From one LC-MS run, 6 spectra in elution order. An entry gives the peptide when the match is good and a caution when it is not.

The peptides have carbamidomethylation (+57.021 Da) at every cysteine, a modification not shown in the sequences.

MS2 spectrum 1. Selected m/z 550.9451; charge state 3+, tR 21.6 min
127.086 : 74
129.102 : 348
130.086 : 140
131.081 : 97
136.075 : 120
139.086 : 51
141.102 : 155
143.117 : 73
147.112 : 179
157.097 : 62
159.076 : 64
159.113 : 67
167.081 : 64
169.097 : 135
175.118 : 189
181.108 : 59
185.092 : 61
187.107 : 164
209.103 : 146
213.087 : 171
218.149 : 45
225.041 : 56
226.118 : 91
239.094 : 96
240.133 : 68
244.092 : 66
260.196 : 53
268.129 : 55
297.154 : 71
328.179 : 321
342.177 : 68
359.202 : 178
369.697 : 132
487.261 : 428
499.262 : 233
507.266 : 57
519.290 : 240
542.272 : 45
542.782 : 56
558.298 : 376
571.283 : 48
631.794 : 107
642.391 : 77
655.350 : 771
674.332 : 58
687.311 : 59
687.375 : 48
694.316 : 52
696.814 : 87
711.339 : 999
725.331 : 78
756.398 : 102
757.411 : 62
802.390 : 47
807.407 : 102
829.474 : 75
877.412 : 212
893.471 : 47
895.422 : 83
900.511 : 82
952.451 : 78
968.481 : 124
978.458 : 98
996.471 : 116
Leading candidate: RGPSTPDPSTPAGAPSR
Confidence: very high
Close rivals: nothing close
Identified fragments: y1 +R 175.118, y3 +PS 359.202, y5 +GA 487.261, y6 +A 558.298, y7 +P 655.350, y7++ 328.179, y8 +T 756.398, b5 499.262, b7 +PD 711.339, b9 +PS 895.422, b10 +T 996.471, y3-NH3 342.177, y8-H2O++ 369.697, b7-NH3 694.316, b9-H2O 877.412, b10-H2O 978.458, a10 968.481, internal PA-CO 141.102, internal PS-CO 157.097, internal PS-H2O 167.081, internal PA 169.097, internal PS 185.092, internal PD 213.087, internal PAG 226.118, internal PAGA 297.154

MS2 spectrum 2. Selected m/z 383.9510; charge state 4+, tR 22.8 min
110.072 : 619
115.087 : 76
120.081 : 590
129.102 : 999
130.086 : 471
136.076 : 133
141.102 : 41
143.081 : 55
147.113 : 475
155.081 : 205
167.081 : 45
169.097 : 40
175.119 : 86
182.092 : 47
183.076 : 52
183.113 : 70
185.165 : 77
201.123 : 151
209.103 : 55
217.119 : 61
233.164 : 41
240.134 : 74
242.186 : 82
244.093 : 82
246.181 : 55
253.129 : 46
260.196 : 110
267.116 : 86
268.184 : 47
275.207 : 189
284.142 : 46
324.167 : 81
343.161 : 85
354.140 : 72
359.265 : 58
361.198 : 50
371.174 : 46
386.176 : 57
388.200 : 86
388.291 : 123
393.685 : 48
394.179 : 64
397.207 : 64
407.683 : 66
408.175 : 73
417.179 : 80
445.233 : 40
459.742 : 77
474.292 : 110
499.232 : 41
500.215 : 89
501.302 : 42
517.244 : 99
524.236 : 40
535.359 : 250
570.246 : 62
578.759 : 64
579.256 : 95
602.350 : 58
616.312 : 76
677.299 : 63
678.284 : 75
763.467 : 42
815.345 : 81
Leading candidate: QAAAHTDHVQDVLK
Confidence: high
Close rivals: nothing close
Identified fragments: y1 +K 147.113, y2 +L 260.196, y3 +V 359.265, y4 +D 474.292, y5 +Q 602.350, y12+++ 445.233, y1-H2O 129.102, y1-NH3 130.086, y2-H2O 242.186, b2-H2O 182.092, b2-NH3 183.076, b3-H2O 253.129, b4-H2O 324.167, b7-H2O 677.299, b7-NH3 678.284, b8-NH3 815.345, b8-H2O++ 407.683, b8-NH3++ 408.175, b11-H2O++ 578.759, b11-NH3++ 579.256, internal VQD 343.161, internal HTD 354.140, imm(H) 110.072

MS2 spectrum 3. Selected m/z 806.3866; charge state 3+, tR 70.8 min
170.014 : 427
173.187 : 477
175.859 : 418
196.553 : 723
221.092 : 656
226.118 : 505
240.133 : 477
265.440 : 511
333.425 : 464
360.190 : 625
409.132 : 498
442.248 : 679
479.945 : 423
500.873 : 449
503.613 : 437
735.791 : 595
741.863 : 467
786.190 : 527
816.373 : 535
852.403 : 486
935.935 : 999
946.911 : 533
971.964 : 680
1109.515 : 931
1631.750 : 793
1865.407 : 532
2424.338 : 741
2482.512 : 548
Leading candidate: YGIAAAPAAPQMFGNAGREHMEK
Confidence: low
Close rivals: nothing close
Identified fragments: y14 1631.750, y14++ 816.373, y17++ +PAA 935.935, b2 +YG 221.092

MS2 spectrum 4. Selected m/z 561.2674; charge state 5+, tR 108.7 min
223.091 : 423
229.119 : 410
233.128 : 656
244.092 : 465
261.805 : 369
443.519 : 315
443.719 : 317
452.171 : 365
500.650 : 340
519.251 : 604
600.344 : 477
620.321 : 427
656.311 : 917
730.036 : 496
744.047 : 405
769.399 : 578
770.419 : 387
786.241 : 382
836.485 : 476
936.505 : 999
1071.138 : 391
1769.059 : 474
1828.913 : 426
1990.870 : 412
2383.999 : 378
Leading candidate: DQVSFEDRHMMPYVQAVIHESQR
Confidence: low
Close rivals: nothing close
Identified fragments: y4 519.251, y5 +H 656.311, y6 +I 769.399, b2 +DQ 244.092

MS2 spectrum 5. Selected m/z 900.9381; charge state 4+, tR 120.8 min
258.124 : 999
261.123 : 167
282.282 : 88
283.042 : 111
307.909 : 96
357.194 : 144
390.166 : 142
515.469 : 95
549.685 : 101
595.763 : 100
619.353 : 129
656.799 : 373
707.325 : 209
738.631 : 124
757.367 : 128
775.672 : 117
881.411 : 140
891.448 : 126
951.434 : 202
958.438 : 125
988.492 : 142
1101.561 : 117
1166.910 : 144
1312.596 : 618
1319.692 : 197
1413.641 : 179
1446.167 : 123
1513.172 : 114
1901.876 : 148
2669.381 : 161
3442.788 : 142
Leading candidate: AWVNQLETATGEASKLPYEVTPEQAMSHEEVR
Confidence: low
Close rivals: nothing close
Identified fragments: y8 958.438, y11 +PEQ 1312.596, y11++ 656.799, y12 +T 1413.641, y12++ 707.325, y16 1901.876, y16++ 951.434, b2 +AW 258.124, b3 +V 357.194, internal PY 261.123, internal PYE 390.166

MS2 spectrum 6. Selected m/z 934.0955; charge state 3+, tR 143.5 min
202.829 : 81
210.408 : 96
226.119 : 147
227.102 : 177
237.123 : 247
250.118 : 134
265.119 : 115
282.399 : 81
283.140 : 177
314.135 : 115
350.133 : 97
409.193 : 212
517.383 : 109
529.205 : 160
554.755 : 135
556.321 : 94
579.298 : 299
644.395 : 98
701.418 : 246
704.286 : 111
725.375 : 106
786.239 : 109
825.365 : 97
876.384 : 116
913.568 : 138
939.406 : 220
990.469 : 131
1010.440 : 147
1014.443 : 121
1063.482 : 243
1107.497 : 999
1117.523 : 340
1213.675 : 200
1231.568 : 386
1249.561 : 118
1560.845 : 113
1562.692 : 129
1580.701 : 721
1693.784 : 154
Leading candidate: [Acetyl]-TTSWSDRLQNYADLPANMDGLMMK
Confidence: high
Close rivals: nothing close
Identified fragments: y3 +MMK 409.193, y5 +GL 579.298, y7 +MD 825.365, y8 +N 939.406, y9 +A 1010.440, y10 +P 1107.497, b7 876.384, b9 +LQ 1117.523, b10 +N 1231.568, b13 +YAD 1580.701, b14 +L 1693.784, b2-H2O 227.102, b3-H2O 314.135, b13-H2O 1562.692, internal PAN 283.140, internal YAD 350.133, internal PANMD 529.205

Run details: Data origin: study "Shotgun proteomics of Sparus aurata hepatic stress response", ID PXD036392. Organism(s): Sparus aurata. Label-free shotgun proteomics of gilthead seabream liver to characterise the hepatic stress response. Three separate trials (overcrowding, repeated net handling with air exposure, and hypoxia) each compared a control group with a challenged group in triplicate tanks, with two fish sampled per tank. Proteins were digested with trypsin. Instrument = Q Exactive.